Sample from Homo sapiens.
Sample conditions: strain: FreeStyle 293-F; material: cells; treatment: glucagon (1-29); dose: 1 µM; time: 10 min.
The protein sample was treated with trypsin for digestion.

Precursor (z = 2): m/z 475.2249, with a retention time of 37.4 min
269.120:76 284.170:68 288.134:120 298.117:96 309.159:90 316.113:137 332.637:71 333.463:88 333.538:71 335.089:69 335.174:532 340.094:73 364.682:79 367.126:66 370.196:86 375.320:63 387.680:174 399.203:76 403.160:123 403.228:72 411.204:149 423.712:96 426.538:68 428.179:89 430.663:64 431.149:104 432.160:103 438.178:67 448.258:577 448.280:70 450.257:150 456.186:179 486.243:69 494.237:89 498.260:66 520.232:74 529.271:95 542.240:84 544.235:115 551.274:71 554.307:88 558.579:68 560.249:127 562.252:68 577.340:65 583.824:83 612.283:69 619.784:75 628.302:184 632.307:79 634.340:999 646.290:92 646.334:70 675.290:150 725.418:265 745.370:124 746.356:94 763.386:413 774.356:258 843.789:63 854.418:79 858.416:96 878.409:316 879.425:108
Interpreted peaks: {"335.174": "y2 +M[+57.0215]K", "448.258": "y3 +L", "634.340": "y4 +W", "763.386": "y5 +E", "878.409": "y6 +D", "316.113": "b3 +ADE", "309.159": "y4-NH3++", "745.370": "y5-H2O", "746.356": "y5-NH3"}
Interpretation: ADEWLM[+57.0215]K [likely, 70%]